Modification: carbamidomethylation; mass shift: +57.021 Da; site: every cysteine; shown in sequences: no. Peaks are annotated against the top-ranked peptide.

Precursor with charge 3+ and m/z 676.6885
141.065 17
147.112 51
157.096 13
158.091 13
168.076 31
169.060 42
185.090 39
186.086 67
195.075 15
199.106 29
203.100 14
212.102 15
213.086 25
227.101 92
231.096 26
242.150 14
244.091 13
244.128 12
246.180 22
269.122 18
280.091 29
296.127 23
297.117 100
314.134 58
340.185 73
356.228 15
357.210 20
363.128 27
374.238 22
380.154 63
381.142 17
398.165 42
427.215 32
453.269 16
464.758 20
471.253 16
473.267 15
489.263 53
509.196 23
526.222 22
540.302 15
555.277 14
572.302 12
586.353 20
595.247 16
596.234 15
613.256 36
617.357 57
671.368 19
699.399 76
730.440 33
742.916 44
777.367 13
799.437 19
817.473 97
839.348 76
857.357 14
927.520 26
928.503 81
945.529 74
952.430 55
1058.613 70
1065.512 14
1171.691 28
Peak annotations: y1 at 147.11 | y2 at 246.18 | y3 at 374.24 | y4 at 489.26 | y5 at 617.36 | y6 at 730.44 | y7 at 817.47 | y8 at 945.53 | y8^2 at 473.27 | y9 at 1058.61 | y10 at 1171.69 | y10^2 at 586.35 | y12^2 at 699.40 | y13^2 at 742.92 | b2 at 186.09 | b8 at 857.36 | y3-18 at 356.23 | y3-17 at 357.21 | y4-18 at 471.25 | y8-18 at 927.52 | y8-17 at 928.50 | y8-17^2 at 464.76 | b2-18 at 168.08 | b2-17 at 169.06 | b3-17 at 297.12 | b4-17 at 398.17 | b5-18 at 526.22 | b6-18 at 613.26 | b8-18 at 839.35 | b9-18 at 952.43 | b10-18 at 1065.51 | a2 at 158.09 | int. SP-28 at 157.10 | int. SP at 185.09 | int. PE-28 at 199.11 | int. TE-28 at 203.10 | int. TE-18 at 213.09 | int. PE at 227.10 | int. TE at 231.10 | int. IQ at 242.15 | int. DQ at 244.09 | int. KD at 244.13 | int. ESP at 314.13 | int. PEL at 340.19 | int. SPEL at 427.22 | int. PELI at 453.27
Sequence: QGQTESPELIQSIKDQVK [firm]
Modifications: none
Molecular formula: C86H146N24O32
Calculated monoisotopic mass: 2027.0535 Da
Precursor mass error: -4.8 ppm
Explained intensity: 83%
Bonds covered: 13 of 17
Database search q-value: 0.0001
Organism: Nitrospira moscoviensis
Observed mass: 2027.044 Da
Stretches of unproven order: Q1-G2, Q3-E5, P7-E8

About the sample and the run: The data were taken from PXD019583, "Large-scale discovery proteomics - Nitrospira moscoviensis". The sample derives from Nitrospira moscoviensis. The sample: run type: fraction series; strain: M-1; genome: NZ_CP011801.1; material: cells; medium: NOB mineral salts medium with nitrite; setting: membrane bioreactor, steady state; extract: soluble protein fraction, high pH reversed-phase fractionated; fraction: high pH fraction 4. Proteins were digested with trypsin. MS used: Q Exactive.